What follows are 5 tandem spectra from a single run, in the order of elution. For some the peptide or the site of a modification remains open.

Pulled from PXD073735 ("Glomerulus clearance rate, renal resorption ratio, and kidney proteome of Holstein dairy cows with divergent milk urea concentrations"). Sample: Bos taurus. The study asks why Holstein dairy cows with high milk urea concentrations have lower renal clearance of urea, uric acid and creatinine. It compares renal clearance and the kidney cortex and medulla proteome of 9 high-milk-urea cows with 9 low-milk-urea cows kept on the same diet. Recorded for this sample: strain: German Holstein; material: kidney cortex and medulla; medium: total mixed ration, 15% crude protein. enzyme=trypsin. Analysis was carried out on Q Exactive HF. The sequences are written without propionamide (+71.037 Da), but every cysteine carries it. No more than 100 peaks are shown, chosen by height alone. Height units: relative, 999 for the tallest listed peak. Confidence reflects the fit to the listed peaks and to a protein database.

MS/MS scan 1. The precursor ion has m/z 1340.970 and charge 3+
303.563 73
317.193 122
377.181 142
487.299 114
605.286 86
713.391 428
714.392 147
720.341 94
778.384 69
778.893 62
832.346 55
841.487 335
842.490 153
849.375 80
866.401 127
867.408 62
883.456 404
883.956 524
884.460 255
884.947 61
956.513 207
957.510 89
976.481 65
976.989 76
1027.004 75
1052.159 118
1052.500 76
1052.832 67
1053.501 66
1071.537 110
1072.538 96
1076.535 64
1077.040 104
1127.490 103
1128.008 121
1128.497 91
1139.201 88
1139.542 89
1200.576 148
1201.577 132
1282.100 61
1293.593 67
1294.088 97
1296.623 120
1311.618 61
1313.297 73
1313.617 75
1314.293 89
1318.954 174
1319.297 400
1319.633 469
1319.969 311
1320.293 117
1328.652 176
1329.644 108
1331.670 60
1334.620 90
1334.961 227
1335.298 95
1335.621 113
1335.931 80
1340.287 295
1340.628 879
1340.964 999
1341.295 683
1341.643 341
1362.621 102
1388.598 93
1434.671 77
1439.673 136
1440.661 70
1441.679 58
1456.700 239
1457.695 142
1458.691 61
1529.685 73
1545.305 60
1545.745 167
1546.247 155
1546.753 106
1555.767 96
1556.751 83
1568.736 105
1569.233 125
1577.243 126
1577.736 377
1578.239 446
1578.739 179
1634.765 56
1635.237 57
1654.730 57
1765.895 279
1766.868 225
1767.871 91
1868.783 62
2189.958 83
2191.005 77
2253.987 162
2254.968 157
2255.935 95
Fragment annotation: 883.956 y16++ isotope, 1578.239 y29++ 2nd isotope, 713.391 y7+, 883.456 y16++, 1577.736 y29++ isotope, 841.487 y8+, 1765.895 y16+, 884.460 y16++ 2nd isotope, 1456.700 y13+, 1334.961 precursor-NH3+++ isotope, 956.513 y9+, 1578.739 y29++ 3rd isotope, 1328.652 y12+, 2253.987 b20+, 842.490 y8+ isotope, 1200.576 y11+, 714.392 y7+ isotope, 377.181 b3+, 1457.695 y13+ isotope, 1439.673 y13-NH3+, 1201.577 y11+ isotope, 866.401 b7+, 1577.243 y29++, 1569.233 y29-NH3++ isotope, 317.193 y3+, 1296.623 b11+, 487.299 y5+, 1071.537 y10+, 1329.644 y12+ isotope, 1568.736 y29-NH3++, 1077.040 y20++ isotope, 1127.490 b20++, 1294.088 y24++ isotope, 1072.538 y10+ isotope, 1555.767 y14+, 1335.298 precursor-NH3+++ 2nd isotope, 720.341 y13-NH3++, 1334.620 precursor-NH3+++, 957.510 y9+ isotope, 605.286 b5+, 849.375 b7-NH3+, 976.989 y18++ isotope, 1027.004 y19++, 778.384 y14++, 1293.593 y24++, 976.481 y18++, 1076.535 y20++, 867.408 b7+ isotope, 1458.691 y13+ 2nd isotope, 1311.618 y12-NH3+, 1282.100 b23++
Call: VYNLDFNPPHVHGM[Oxidation]DDVTGEPLVQQEDDKPEAVAAR at M+2 - very high, 99%
Backbone bonds with an ion: 19 of 35
Protein match: Adenylate kinase 4, mitochondrial (AK4, Q0VCP1)
Position in protein: 135-170

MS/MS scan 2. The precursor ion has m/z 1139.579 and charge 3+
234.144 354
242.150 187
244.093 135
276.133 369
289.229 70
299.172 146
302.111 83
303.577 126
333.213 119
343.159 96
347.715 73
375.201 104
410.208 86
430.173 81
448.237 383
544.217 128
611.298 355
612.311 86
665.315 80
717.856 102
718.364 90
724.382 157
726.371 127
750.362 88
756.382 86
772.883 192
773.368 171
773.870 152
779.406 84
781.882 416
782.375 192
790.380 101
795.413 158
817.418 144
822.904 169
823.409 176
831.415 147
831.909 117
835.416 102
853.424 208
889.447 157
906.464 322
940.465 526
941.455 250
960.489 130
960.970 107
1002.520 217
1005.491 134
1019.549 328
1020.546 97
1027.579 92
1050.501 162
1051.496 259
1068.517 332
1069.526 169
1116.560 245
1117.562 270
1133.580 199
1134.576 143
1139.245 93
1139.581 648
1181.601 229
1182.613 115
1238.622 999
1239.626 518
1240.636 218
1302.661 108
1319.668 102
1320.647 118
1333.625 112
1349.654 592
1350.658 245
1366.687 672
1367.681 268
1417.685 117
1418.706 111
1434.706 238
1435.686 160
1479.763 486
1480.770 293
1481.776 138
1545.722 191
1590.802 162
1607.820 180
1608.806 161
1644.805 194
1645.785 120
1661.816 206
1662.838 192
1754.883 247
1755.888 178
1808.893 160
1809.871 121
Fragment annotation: 1238.622 y11+, 1366.687 y12+, 1139.581 precursor+++ isotope, 1349.654 y12-NH3+, 940.465 y8+, 1239.626 y11+ isotope, 1479.763 y13+, 781.882 b13++, 448.237 y4+, 276.133 FQ internal, 611.298 y5+, 234.144 y2+, 1068.517 y9+, 1019.549 b9+, 906.464 b8+, 1480.770 y13+ isotope, 1117.562 b10-NH3+ isotope, 1367.681 y12+ isotope, 1051.496 y9-NH3+, 1754.883 y15+, 1350.658 y12-NH3+ isotope, 1116.560 b10-NH3+, 1434.706 b12+, 1181.601 y10+, 1240.636 y11+ 2nd isotope, 1002.520 b9-NH3+, 853.424 y7+, 1661.816 b14+, 1133.580 b10+, 1644.805 b14-NH3+, 772.883 b13-H2O++, 1545.722 b13-NH3+, 242.150 b2+, 1607.820 y14+, 1755.888 y15+ isotope, 823.409 b14-NH3++ isotope, 773.368 b13-NH3++, 1069.526 y9+ isotope, 822.904 b14-NH3++, 1590.802 y14-NH3+, 1050.501 y9-H2O+, 1808.893 b15+, 795.413 y14-H2O++, 724.382 y6+, 889.447 b8-NH3+, 773.870 b13-NH3++ isotope, 831.415 b14++, 299.172 IQG internal, 1134.576 b10+ isotope, 1481.776 y13+ 2nd isotope, 244.093 DQ internal, 544.217 NWDQ internal, 333.213 y3+, 1417.685 b12-NH3+, 1182.613 y10+ isotope, 1302.661 b11-NH3+, 375.201 QVF internal, 717.856 b12++, 1319.668 b11+, 835.416 y7-H2O+, 790.380 b7-NH3+, 1020.546 b9+ isotope, 343.159 DQV internal, 1139.245 precursor+++, 718.364 b12++ isotope, 750.362 b6+, 302.111 WD internal, 430.173 WDQ internal
Call: QLLEEHGVINWDQVFQIQGLQSELYDVSK at M+1 - very high, 99%
Backbone bonds with an ion: 22 of 28
Protein match: Glycine N-acyltransferase-like protein (GLYATL3, E1BI09)
Position in protein: 87-115

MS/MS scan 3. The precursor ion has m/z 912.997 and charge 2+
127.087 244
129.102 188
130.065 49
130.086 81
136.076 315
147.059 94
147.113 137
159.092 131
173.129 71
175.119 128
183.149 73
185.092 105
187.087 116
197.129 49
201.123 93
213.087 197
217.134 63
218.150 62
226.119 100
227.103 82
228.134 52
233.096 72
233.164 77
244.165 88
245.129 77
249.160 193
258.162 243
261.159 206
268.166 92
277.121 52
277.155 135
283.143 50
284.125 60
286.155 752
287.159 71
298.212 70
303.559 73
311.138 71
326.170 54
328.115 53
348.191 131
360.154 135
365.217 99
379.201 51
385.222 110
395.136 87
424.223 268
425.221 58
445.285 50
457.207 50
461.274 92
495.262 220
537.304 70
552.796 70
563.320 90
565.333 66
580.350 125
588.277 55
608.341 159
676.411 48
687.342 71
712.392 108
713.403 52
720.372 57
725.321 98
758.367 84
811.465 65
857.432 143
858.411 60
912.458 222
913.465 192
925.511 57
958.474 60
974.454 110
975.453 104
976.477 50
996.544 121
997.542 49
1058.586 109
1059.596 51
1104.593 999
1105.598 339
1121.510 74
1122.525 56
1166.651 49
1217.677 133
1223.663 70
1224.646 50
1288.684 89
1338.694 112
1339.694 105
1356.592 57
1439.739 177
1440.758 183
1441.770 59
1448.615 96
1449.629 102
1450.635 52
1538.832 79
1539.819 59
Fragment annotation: 286.155 b2+, 258.162 a2+, 129.102 y1-H2O+, 1439.739 y14+, 147.113 y1+, 348.191 y3-NH3+, 159.092 imm(W), 996.544 y9+, 1338.694 y13+, 385.222 b3+, 712.392 y6+, 1339.694 y13+ isotope, 365.217 y3+, 201.123 y2-NH3+, 130.086 y1-NH3+, 1538.832 y15+, 287.159 b2+ isotope, 1223.663 y12+, 565.333 y5+, 811.465 y7+, 218.150 y2+, 925.511 y8+, 720.372 y14++, 228.134 GGL internal, 1166.651 y11+, 997.542 y9+ isotope
Call: VWVTN[Deamidated]GGLANVFTVFAK at M+1 - high, 85%
Backbone bonds with an ion: 13 of 16
Protein match: Complex I assembly factor ACAD9, mitochondrial (ACAD9, A0A3Q1MP25)
Position in protein: 211-227

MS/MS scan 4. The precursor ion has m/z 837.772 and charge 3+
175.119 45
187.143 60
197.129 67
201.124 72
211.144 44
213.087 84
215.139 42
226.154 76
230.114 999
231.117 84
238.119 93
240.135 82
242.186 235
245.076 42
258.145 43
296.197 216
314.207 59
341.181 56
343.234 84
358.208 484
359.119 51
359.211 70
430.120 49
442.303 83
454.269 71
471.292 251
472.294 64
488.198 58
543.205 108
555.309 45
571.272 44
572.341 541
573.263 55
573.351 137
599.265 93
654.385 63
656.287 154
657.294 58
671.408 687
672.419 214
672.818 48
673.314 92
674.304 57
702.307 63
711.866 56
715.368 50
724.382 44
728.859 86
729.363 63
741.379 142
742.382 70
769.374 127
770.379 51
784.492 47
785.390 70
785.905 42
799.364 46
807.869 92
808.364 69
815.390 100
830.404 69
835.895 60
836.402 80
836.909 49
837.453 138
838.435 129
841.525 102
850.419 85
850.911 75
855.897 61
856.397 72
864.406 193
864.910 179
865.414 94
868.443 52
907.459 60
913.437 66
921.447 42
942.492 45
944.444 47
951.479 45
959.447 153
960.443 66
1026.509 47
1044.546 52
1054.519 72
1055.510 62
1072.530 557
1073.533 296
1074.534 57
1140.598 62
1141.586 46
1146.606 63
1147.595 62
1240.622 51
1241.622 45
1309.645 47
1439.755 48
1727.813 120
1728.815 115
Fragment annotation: 671.408 b6+, 242.186 b2+, 864.406 y15++, 864.910 y15++ isotope, 1727.813 y15+, 1728.815 y15+ isotope, 841.525 b8+, 865.414 y15++ 2nd isotope, 343.234 b3+, 836.402 y14++ isotope, 856.397 y15-NH3++ isotope, 654.385 b6-NH3+, 855.897 y15-NH3++, 835.895 y14++, 711.866 y12-NH3++, 836.909 y14++ 2nd isotope, 784.492 b7+, 175.119 y1+
Call: KLTTNILGGCIQMVLGQ[Deamidated]IEDHR - very low, 30%

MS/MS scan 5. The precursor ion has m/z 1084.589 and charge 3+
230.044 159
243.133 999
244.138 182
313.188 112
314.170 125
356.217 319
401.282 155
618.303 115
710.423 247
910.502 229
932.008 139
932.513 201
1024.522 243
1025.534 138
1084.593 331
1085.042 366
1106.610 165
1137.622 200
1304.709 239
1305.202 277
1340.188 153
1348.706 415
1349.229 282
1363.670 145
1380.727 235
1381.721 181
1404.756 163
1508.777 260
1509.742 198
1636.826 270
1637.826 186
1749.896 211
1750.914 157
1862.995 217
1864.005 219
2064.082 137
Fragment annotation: 243.133 b2+, 356.217 b3+, 1305.202 y23++ isotope, 1636.826 y14+, 1508.777 y13+, 710.423 y6+, 1304.709 y23++, 1380.727 y12+, 910.502 y8+, 1864.005 y16+ isotope, 1862.995 y16+, 1749.896 y15+, 932.513 y16++ isotope, 1137.622 y10+, 1637.826 y14+ isotope, 244.138 b2+ isotope, 1381.721 y12+ isotope, 1750.914 y15+ isotope, 401.282 y3+, 1363.670 y12-NH3+, 932.008 y16++, 314.170 ELA internal, 313.188 LAQ internal
Call: LELAQSGLDLFTVLLQQNELNAEHTALLR at M+2 - high, 90%
Backbone bonds with an ion: 12 of 28
Protein match: FAS-associated death domain protein (FADD, Q645M6)
Position in protein: 36-64